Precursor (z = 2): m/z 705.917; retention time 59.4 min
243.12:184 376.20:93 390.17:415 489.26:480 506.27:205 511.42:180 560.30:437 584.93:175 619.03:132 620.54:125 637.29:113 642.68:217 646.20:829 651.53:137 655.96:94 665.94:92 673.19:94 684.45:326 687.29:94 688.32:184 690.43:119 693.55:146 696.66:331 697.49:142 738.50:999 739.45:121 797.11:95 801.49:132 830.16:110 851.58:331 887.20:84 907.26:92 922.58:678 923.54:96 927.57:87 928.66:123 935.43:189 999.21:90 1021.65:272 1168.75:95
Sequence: [Carbamyl]-GAAFVALPQLKPR
Probability correct: 0.70
Not ruled out: [Carbamyl]-GAAFVALPQIKPR (prob. 0.20)
The I/L forms fit the peaks equally well.
Neutral mass: 1409.819 Da
Peak assignments for the leading candidate: {"738.50": "y6", "922.58": "y8", "489.26": "b5", "560.30": "b6", "390.17": "b4", "851.58": "y7", "696.66": "prec-18(2+)", "1021.65": "y9", "243.12": "b3", "511.42": "y9(2+)", "584.93": "y10(2+)", "619.03": "b12(2+)", "620.54": "y11(2+)", "739.45": "y6 isotope", "923.54": "y8 isotope", "1168.75": "y10", "655.96": "y12(2+)"}

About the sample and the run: The material is from Acidithiobacillus caldus. The protein sample was treated with trypsin for digestion. The fragmentation method was CID, and the measurements were made on LTQ Orbitrap Elite. Fragments were measured at unit resolution, so match them within 0.5 m/z.